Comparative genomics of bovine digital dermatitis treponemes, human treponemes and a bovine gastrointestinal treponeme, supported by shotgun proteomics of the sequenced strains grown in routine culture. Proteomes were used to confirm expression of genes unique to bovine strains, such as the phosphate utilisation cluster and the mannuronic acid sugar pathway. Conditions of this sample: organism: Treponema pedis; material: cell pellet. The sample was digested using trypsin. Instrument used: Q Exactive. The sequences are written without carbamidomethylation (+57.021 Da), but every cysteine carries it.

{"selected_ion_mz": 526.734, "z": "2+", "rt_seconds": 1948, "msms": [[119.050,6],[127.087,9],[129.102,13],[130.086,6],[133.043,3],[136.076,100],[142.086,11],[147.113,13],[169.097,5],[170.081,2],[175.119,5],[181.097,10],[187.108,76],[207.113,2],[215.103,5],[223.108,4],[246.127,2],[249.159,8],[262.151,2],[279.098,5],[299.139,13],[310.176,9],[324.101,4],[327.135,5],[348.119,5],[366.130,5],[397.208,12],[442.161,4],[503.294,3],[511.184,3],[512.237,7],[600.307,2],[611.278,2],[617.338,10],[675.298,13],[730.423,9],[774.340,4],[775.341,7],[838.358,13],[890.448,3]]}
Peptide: DVYYDSYK
ID confidence: confident
Also possible: none found
Mods: none; Calculated monoisotopic mass: 1051.4498 Da; Cleavages seen: 6 of 7; From protein: Phosphatase/nucleotidase (TPE_0660, S6A320); Measured neutral mass: 1051.453 Da; Residues the ladder does not order: D1-V2
Peak annotations: 147.113 = y1, 310.176 = y2, 397.208 = y3, 512.237 = y4, 675.298 = y5, 838.358 = y6, 215.103 = b2, 129.102 = y1-H2O, 130.086 = y1-NH3, 187.108 = a2, 279.098 = int(YD), 299.139 = int(YY-CO), 327.135 = int(YY), 348.119 = int(YDS-H2O), 366.130 = int(YDS), 442.161 = int(YYD), 136.076 = immonium Y